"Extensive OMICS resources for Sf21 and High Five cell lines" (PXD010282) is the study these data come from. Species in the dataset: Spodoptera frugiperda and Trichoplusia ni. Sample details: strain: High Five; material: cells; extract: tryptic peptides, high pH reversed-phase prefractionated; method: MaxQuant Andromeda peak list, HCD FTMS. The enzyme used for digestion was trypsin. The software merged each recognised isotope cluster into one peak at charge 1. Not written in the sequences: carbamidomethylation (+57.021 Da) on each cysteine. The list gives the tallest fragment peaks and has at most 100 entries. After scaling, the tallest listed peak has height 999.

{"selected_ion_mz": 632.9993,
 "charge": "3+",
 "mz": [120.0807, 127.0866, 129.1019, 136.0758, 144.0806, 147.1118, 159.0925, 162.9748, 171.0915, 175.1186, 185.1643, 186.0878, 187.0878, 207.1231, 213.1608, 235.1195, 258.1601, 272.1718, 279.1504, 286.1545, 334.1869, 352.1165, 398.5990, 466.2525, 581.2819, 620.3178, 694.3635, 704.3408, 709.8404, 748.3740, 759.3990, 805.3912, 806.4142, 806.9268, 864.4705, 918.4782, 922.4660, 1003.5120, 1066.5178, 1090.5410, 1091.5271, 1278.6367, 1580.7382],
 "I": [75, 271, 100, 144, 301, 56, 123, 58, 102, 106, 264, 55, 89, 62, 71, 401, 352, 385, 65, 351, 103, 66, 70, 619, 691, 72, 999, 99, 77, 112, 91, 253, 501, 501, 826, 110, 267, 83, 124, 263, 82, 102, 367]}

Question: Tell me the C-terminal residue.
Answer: R, that is, arginine.

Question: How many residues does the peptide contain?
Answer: The peptide has 17 residues.

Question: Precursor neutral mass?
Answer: It comes to 1895.976 Da, via (m/z − 1.00728) × 3.

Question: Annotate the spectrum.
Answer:
mz,ion
694.3635,y6
864.4705,y8
581.2819,y5
466.2525,y4
806.4142,y15^2
235.1195,int(PH)
272.1718,y2
258.1601,a2
286.1545,b2
1090.5410,b10
159.0925,immonium W
175.1186,y1
334.1869,int(PHV)
620.3178,int(PHVSQA)
207.1231,int(PH-CO)
186.0878,int(QG)

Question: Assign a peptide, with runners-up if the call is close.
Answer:
* VWPHVSQAQGLLDGHPR - high, 99%

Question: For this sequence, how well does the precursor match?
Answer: Theoretical m/z = 632.9991, thus error = +0.3 ppm.

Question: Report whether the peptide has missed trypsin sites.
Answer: None.